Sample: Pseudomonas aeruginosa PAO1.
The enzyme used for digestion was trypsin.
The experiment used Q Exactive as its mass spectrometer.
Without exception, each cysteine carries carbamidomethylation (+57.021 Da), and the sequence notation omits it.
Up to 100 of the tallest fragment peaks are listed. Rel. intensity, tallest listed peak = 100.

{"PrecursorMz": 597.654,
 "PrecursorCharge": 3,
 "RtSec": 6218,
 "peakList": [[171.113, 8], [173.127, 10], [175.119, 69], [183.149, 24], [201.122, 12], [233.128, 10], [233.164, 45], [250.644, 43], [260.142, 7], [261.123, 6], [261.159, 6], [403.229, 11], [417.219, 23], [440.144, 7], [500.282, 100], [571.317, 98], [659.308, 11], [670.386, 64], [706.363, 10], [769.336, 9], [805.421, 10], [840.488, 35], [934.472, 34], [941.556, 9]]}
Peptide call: MKPYTQTTGLVAPLDR (confidence 0.99)
Chemical formula: C79H131N21O24S | Matched intensity: 68% | Bonds covered: 7 of 15 | Protein: 3-isopropylmalate dehydratase small subunit (leuD, Q9HZA4) | Protein's organism: Pseudomonas aeruginosa | Neutral mass: 1789.940 Da
Fragment matches: 171.113 = internal GL | 175.119 = y1 | 233.128 = internal PY-CO | 250.644 = y4^2+ | 260.142 = b2 | 261.123 = internal PY | 403.229 = y3 | 500.282 = y4 | 571.317 = y5 | 670.386 = y6 | 840.488 = y8